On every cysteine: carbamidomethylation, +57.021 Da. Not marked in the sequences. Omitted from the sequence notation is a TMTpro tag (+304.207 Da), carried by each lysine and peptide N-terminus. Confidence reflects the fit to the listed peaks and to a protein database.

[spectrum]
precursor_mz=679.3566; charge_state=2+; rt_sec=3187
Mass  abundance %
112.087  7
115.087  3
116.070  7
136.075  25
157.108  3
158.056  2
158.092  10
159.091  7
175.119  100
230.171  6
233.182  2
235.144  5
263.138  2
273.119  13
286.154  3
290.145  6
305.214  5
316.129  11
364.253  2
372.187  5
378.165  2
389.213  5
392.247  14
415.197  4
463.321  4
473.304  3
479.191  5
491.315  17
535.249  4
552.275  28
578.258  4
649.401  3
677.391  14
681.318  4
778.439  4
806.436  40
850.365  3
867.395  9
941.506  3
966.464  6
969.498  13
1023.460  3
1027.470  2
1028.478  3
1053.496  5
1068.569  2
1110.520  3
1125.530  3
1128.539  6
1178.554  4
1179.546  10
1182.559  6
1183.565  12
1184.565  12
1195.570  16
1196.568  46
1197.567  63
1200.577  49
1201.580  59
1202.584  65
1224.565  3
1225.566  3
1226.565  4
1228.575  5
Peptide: SVWEYVDR
Reliability: confident
Modified residues: only the fixed ones
Formula: C56[13C]7H93N13[15N]2O18
Mass error: -0.9 ppm
Explained intensity: 49%
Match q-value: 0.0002
Observed mass: 1356.699 Da
Ion assignments:
y1+ 175.119
y2+ 290.145
y3+ 389.213
y4+ 552.275
y5+ 681.318
y6+ 867.395
y7+ 966.464
b1+ 392.247
b2+ 491.315
b3+ 677.391
b4+ 806.436
b5+ 969.498
b6+ 1068.569
y1-H2O+ 157.108
y1-NH3+ 158.092
y2-NH3+ 273.119
y3-NH3+ 372.187
y4-NH3+ 535.249
y6-NH3+ 850.365
b2-H2O+ 473.304
a1+ 364.253
a2+ 463.321
a3+ 649.401
a4+ 778.439
a5+ 941.506
YV-CO internal 235.144
YV internal 263.138
VW internal 286.154
WE internal 316.129
YVD internal 378.165
VWE internal 415.197
WEY internal 479.191
VWEY internal 578.258
immonium R-NH3 112.087
immonium Y 136.075
immonium W 159.091
whole tag 305.214

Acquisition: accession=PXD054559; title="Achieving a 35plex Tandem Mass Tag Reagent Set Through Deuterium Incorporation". Sample organism: Homo sapiens. enzyme=trypsin. The peptide ions were fragmented by HCD.